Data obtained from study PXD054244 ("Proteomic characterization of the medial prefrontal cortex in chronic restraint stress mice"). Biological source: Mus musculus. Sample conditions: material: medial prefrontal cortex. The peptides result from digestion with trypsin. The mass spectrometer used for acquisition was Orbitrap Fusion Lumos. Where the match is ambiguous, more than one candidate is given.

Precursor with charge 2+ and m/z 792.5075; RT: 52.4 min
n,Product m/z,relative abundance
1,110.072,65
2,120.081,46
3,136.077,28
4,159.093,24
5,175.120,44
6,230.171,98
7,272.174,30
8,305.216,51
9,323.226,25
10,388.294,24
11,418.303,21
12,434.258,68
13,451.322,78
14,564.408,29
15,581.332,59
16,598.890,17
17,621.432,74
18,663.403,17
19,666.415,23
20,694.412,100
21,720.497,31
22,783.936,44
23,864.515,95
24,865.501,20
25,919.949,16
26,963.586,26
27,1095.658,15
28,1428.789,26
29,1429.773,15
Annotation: imm F 120.081, intact tag 305.216, b1 434.258, y1 451.322, y2 564.408, b2 581.332, y3 621.432, a3 666.415, b3 694.412, y4 720.497, b5 864.515, b6 963.586
What it could be:
- (tmtpro)-EFLVAVGLK(tmtpro) (confidence 0.99)
Elemental formula: C63[13C]14H128N12[15N]4O18
Error: +3.8 ppm
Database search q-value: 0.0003
From protein: Autophagy-related protein 2 homolog B (Atg2b, Q80XK6)
Location: 1187-1195
Taxon: Mus musculus
Precursor neutral mass: 1583.000 Da